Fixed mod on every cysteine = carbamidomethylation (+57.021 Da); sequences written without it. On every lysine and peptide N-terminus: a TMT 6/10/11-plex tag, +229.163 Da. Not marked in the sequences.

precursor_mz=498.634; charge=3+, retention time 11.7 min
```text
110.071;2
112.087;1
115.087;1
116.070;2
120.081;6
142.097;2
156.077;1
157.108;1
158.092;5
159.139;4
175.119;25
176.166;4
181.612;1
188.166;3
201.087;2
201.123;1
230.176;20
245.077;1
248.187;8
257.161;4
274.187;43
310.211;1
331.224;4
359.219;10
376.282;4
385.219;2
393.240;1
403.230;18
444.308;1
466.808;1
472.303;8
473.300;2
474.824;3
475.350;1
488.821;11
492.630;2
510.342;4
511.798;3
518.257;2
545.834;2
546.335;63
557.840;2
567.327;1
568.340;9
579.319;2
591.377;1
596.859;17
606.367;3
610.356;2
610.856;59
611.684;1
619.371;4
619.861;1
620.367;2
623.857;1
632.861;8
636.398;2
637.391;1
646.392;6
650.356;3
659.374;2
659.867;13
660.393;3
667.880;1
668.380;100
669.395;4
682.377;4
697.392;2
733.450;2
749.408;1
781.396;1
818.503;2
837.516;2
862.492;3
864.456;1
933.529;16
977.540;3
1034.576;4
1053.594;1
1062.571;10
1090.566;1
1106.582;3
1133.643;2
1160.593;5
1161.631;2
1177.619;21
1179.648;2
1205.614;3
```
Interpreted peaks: 175.119 y1, 274.187 y2, 403.230 y3, 518.257 y4, 511.798 y6++, 568.340 y7++, 359.219 b1, 472.303 b2, 619.371 b3, 488.821 b4++, 546.335 b5++, 610.856 b6++, 660.393 b7++, 157.108 y1-H2O, 158.092 y1-NH3, 257.161 y2-NH3, 385.219 y3-H2O, 331.224 a1, 444.308 a2, 591.377 a3, 492.630 precursor-H2O+++, 245.077 int DE, 473.300 int KD, 620.367 int FKD, 733.450 int LFKD, 749.408 int FKDE, 112.087 imm(R-NH3), 120.081 imm(F)
What it could be:
  ELFKDEVR: 99%
Backbone bonds with an ion: 7 of 7; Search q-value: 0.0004; Stretches of unproven order: none

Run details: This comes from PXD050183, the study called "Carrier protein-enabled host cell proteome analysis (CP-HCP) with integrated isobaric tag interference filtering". The sample analysed here came from Escherichia coli. Protease for the digest: trypsin. The peptide ions were fragmented by HCD; the mass spectrometer was Orbitrap Fusion.